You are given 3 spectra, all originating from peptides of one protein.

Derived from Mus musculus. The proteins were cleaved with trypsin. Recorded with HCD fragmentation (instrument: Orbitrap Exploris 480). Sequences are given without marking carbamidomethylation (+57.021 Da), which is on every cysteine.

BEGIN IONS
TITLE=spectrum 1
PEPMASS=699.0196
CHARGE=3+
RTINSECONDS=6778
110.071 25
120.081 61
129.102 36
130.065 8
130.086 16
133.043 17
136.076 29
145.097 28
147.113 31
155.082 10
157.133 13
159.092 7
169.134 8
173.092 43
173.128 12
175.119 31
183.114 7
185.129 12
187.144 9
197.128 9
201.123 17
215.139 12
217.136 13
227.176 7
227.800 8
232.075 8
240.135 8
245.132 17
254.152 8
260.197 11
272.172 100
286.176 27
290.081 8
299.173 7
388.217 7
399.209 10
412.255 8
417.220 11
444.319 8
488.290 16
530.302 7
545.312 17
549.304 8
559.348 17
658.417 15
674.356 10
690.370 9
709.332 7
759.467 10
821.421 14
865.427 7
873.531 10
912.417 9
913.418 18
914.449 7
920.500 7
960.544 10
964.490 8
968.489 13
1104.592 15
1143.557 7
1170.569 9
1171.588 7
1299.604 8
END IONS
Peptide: TALMLACETGSSNTVDALIK
Match probability: 99%
Also possible: -
Assigned peaks: 173.092 -> b2 | 129.102 -> y1-H2O | 147.113 -> y1 | 145.097 -> a2 | 286.176 -> b3 | 133.043 -> immonium C(cam) | 559.348 -> y5 | 130.086 -> y1-NH3 | 1104.592 -> y11 | 658.417 -> y6 | 260.197 -> y2 | 417.220 -> b4 | 759.467 -> y7 | 399.209 -> b4-H2O | 960.544 -> y9 | 155.082 -> b2-H2O | 187.144 -> y3^2 | 444.319 -> y4 | 530.302 -> b5

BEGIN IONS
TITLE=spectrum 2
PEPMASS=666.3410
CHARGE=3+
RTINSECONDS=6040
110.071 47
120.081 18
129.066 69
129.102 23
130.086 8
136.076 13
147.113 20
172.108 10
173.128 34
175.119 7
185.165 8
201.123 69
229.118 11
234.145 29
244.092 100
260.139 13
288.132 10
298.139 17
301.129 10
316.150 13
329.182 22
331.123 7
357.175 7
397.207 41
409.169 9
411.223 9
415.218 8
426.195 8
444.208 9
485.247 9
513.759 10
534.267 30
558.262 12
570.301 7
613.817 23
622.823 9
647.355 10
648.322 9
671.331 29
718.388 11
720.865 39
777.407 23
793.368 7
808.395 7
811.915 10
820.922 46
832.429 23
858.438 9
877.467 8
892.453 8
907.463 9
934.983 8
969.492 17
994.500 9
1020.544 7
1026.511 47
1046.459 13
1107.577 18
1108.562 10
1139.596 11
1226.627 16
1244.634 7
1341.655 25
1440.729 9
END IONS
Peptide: GADLSLVDSLGHNALHYSK
Match probability: 99%
Also possible: -
Assigned peaks: 244.092 -> b3 | 129.066 -> b2 | 201.123 -> int(LS) | 110.071 -> immonium H | 1026.511 -> y9 | 820.922 -> y15^2 | 397.207 -> y3 | 720.865 -> y13^2 | 173.128 -> int(LS-CO) | 534.267 -> y4 | 671.331 -> y12^2 | 234.145 -> y2 | 1341.655 -> y12 | 129.102 -> y1-H2O | 832.429 -> y7 | 777.407 -> y14^2 | 613.817 -> y11^2 | 329.182 -> a4 | 147.113 -> y1 | 298.139 -> int(DLS-H2O) | 969.492 -> y8 | 1226.627 -> y11 | 316.150 -> int(DLS) | 136.076 -> immonium Y | 229.118 -> int(DL) | 1139.596 -> y10 | 718.388 -> y6 | 647.355 -> y5 | 811.915 -> y15-H2O^2 | 513.759 -> y9^2 | 301.129 -> int(HY) | 485.247 -> y8^2 | 444.208 -> b5 | 1440.729 -> y13 | 130.086 -> y1-NH3 | 934.983 -> y17^2 | 415.218 -> int(SLVD) | 877.467 -> y16^2 | 426.195 -> b5-H2O | 570.301 -> y10^2 | 357.175 -> b4

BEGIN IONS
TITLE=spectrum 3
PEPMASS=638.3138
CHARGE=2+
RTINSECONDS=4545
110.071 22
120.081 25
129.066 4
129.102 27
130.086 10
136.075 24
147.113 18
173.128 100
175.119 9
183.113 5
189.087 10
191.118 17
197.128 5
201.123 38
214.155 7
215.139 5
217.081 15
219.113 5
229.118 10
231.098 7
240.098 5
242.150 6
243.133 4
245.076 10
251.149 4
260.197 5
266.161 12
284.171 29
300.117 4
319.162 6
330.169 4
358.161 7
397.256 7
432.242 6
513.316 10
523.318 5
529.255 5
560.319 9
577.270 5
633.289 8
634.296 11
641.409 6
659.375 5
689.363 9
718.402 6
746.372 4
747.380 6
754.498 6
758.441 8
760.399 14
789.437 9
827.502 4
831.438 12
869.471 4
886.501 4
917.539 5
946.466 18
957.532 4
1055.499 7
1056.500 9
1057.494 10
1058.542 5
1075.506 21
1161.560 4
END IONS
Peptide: SLEDAAEYIHK
Match probability: 99%
Also possible: -
Assigned peaks: 173.128 -> a2 | 201.123 -> b2 | 284.171 -> y2 | 129.102 -> y1-H2O | 136.075 -> immonium Y | 110.071 -> immonium H | 1075.506 -> y9 | 147.113 -> y1 | 946.466 -> y8 | 760.399 -> y6 | 266.161 -> y2-H2O | 831.438 -> y7 | 130.086 -> y1-NH3 | 1057.494 -> y9-H2O | 689.363 -> y5 | 560.319 -> y4 | 397.256 -> y3 | 183.113 -> b2-H2O | 215.139 -> int(LE-CO) | 529.255 -> y9-H2O^2 | 251.149 -> int(IH) | 243.133 -> int(LE) | 330.169 -> b3
Looks chimeric with: EDLYLKPIQR [z=2] - 175.119 -> y1 | 245.076 -> b2 | 358.161 -> b3 | 513.316 -> y4 | 641.409 -> y5 | 754.498 -> y6

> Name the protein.
Ankycorbin (Rai14, Q9EP71).

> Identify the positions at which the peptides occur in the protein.
TALMLACETGSSNTVDALIK (187-206), GADLSLVDSLGHNALHYSK (208-226), SLEDAAEYIHK (667-677).

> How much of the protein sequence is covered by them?
Covered residues: 50/979 (5%).